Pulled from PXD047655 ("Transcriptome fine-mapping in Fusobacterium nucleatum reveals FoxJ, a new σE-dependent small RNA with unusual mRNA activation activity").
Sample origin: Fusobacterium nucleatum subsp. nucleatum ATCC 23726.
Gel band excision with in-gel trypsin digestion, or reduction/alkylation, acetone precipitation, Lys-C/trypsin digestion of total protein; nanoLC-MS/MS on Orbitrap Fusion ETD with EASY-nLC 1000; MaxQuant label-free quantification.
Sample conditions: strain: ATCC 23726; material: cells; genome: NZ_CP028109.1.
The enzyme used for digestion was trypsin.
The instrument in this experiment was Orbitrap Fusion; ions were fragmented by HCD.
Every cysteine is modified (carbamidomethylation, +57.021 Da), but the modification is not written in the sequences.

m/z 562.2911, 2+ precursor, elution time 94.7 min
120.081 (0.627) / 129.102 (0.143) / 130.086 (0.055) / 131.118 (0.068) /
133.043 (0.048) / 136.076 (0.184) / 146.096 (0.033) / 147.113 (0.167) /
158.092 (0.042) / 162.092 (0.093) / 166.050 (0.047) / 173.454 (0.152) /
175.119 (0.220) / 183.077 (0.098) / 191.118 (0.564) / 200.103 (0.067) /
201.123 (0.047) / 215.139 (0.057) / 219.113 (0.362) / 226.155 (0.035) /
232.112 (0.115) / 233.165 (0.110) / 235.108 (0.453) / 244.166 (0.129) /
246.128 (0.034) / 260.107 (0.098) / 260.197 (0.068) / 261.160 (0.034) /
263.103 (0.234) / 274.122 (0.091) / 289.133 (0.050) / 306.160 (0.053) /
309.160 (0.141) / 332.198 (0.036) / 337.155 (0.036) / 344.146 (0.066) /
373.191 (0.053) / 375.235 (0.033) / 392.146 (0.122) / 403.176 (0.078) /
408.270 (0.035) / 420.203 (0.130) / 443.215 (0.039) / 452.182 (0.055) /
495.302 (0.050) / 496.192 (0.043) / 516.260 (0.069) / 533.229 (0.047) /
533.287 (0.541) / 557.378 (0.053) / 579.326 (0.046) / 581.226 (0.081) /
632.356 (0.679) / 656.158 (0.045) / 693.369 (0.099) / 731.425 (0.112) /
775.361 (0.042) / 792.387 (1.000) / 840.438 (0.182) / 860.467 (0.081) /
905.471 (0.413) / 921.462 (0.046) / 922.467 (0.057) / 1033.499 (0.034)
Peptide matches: {"AFICVLNMR": "almost certain"}
PTMs: only the fixed ones
Molecular formula: C49H82N14O12S2
Error: -0.1 ppm
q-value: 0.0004
Source protein: UvrABC system protein C (uvrC, Q8REL0)
Species: Fusobacterium nucleatum
Observed mass: 1122.568 Da
Order not shown by the fragments: A1-F2
Peak annotations:
ion	m/z
immonium F	120.081
immonium C(cam)	133.043
y1-17	158.092
y1	175.119
a2	191.118
b2	219.113
internal CV-28	232.112
internal FI-28	233.165
internal IC-28	246.128
internal CV	260.107
internal FI	261.160
internal IC	274.122
y2-17	289.133
y2	306.160
b3	332.198
internal ICV	373.191
y3-17	403.176
y3	420.203
y4-17	516.260
y4	533.287
y5	632.356
y6-17	775.361
y6	792.387
y7	905.471